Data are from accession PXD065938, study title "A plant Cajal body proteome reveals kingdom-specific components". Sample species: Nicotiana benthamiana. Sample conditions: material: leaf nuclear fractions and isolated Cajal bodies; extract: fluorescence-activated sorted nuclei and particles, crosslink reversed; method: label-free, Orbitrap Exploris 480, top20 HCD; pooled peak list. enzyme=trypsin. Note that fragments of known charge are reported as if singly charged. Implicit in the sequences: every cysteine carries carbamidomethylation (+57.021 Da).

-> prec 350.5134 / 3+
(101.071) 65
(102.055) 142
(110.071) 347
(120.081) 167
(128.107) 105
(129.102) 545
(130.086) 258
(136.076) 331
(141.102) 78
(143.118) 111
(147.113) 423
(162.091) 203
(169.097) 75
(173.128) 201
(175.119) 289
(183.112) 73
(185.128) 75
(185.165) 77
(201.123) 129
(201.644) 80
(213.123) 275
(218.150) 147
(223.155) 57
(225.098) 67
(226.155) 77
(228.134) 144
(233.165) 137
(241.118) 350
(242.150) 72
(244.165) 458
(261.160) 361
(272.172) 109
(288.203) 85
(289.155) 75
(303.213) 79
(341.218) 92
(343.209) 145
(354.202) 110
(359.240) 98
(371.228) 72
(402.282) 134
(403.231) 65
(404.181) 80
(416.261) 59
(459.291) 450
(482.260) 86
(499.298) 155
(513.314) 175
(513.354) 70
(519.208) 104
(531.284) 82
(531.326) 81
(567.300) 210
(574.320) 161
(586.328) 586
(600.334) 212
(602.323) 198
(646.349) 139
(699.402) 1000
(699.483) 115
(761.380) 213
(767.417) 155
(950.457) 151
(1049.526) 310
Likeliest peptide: [Delta:H(2)C(2)]-VYDDEVRK, high, 85%
Modified residues: an acetaldehyde adduct on the N-terminus
Theoretical neutral mass: 1048.5189 Da
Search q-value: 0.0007
Residues the ladder does not order: V1-Y2
Fragment assignments:
102.055 → imm E
129.102 → y(1)-H2O
130.086 → y(1)-NH3
136.076 → imm Y
147.113 → y(1)
201.644 → y(3)^2
261.160 → a(2)
289.155 → b(2)
303.213 → y(2)
402.282 → y(3)
404.181 → b(3)
513.314 → y(4)-H2O
519.208 → b(4)
531.326 → y(4)
646.349 → y(5)
761.380 → y(6)
1049.526 → p